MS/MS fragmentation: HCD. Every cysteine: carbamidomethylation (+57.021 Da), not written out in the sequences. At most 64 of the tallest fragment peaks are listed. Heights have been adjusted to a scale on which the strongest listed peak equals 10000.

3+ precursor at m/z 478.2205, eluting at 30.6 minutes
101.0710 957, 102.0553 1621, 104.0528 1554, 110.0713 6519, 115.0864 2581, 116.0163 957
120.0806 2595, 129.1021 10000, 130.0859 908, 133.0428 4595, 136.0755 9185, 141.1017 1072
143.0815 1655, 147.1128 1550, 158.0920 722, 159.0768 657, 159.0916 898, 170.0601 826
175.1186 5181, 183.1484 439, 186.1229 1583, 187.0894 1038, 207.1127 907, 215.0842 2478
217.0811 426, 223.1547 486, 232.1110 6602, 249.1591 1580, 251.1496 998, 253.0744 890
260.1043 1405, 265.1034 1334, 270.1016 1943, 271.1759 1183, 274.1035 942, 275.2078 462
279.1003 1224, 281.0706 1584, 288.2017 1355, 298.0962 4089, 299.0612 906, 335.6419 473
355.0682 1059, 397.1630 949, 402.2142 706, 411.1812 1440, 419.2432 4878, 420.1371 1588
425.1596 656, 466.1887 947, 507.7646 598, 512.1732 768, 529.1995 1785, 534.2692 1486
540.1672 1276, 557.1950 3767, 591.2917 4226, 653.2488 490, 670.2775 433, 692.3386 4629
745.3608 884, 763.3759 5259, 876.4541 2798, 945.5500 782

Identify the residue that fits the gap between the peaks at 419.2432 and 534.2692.
gap=115.0260; residue=aspartate (D); residue mass=115.0269

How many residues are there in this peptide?
Residues: 12.

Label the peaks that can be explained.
[(175.1186, "y1"), (288.2017, "y2"), (419.2432, "y3"), (534.2692, "y4"), (591.2917, "y5"), (692.3386, "y6"), (763.3759, "y7"), (876.4541, "y8"), (260.1043, "b2"), (420.1371, "b3"), (557.1950, "b4"), (279.1003, "b4++"), (670.2775, "b5"), (335.6419, "b5++"), (158.0920, "y1-NH3"), (271.1759, "y2-NH3"), (402.2142, "y3-NH3"), (745.3608, "y7-H2O"), (133.0428, "a1"), (232.1110, "a2"), (529.1995, "a4"), (159.0768, "int(TG)"), (223.1547, "int(HL-CO)"), (251.1496, "int(HL)"), (270.1016, "int(CH-CO)"), (274.1035, "int(TGD)"), (298.0962, "int(CH)"), (397.1630, "int(VCH)"), (411.1812, "int(CHL)"), (104.0528, "imm(M)"), (110.0713, "imm(H)")]

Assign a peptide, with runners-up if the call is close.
{"CVCHLATGDMLR": "confident"}

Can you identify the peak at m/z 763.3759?
The ion observed at m/z 763.3759 is y7. It represents the last 7 residues (ATGDMLR), charge 1+.